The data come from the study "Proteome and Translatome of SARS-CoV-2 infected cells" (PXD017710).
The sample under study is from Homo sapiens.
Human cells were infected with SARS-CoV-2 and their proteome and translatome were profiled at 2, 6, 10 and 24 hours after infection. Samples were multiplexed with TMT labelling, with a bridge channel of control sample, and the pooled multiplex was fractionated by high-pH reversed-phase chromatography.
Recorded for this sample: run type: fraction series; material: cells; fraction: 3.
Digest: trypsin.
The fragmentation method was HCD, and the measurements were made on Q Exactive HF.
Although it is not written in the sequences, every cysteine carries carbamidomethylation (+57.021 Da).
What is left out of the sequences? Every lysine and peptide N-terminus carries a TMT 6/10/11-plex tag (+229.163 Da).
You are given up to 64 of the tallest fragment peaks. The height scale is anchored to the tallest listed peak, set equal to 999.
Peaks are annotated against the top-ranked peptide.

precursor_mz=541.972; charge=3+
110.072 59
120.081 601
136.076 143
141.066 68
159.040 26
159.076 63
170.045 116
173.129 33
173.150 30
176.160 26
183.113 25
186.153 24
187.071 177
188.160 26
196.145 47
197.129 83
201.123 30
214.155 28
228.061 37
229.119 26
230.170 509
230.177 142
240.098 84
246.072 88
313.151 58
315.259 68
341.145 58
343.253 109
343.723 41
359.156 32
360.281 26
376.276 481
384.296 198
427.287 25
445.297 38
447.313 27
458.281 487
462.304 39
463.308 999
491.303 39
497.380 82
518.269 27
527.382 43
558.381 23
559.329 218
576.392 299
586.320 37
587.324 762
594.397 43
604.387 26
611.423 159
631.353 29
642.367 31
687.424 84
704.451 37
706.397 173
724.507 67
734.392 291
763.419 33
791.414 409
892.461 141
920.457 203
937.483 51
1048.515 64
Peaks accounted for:
y1 +K 376.276
y2 +S 463.308
y3 +L 576.392
y4 +Q 704.451
b1 +L 343.253
b2 +D 458.281
b3 +E 587.324
b4 +F 734.392
b5 +G 791.414
b6 +E 920.457
b7 +Q 1048.515
y2-18 445.297
y3-18 558.381
y4-17 687.424
y4-18(2+) 343.723
a1 315.259
a3 559.329
a4 706.397
a5 763.419
a6 892.461
internal-GE-28 159.076
internal-LS-28 173.129
internal-LS-18 183.113
internal-GE 187.071
internal-LS 201.123
Imm-F 120.081
intact tag 230.170
Top candidate: LDEFGEQLSK
Reliability: very high, 99%
PTMs: only the fixed ones
Elemental formula: C67[13C]8H120N14[15N]2O23
Calculated mass: 1622.8921 Da
Cleavages seen: 9 of 9
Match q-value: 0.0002
Precursor neutral mass: 1622.894 Da
Residues whose order the peaks leave open: none